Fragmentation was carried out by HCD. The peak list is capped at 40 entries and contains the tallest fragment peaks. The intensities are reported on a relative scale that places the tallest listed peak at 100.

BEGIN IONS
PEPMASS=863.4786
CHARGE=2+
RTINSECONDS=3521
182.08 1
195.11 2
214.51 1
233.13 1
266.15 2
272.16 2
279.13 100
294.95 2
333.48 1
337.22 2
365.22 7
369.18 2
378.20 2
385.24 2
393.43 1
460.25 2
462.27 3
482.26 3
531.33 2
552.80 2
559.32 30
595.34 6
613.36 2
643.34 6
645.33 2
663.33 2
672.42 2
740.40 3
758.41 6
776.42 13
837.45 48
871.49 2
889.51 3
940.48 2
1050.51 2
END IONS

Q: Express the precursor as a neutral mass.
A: Evaluating 2 × (m/z − 1.00728) gives 1724.943 Da.

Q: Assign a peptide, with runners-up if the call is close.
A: SAILDLYIPPPPAVPY
Confidence: near certain, 99%
Close rivals: -

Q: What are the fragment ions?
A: {"279.13": "y2", "837.45": "y8", "559.32": "internal-PPPPAV", "776.42": "b7", "365.22": "internal-PPAV", "758.41": "b7-H2O", "595.34": "b6-H2O", "643.34": "y6", "482.26": "b5-H2O", "889.51": "b8", "740.40": "y7", "462.27": "internal-PPPAV", "272.16": "b3", "460.25": "internal-PPPPA", "871.49": "b8-H2O", "378.20": "y3", "613.36": "b6", "195.11": "internal-PP", "385.24": "b4", "266.15": "internal-PPA", "182.08": "y1"}

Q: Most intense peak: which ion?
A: That's y2 at m/z 279.13, in other words the last 2 residues (PY), charge 1+.

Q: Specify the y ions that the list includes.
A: y1, y2, y3, y6, y7 and y8.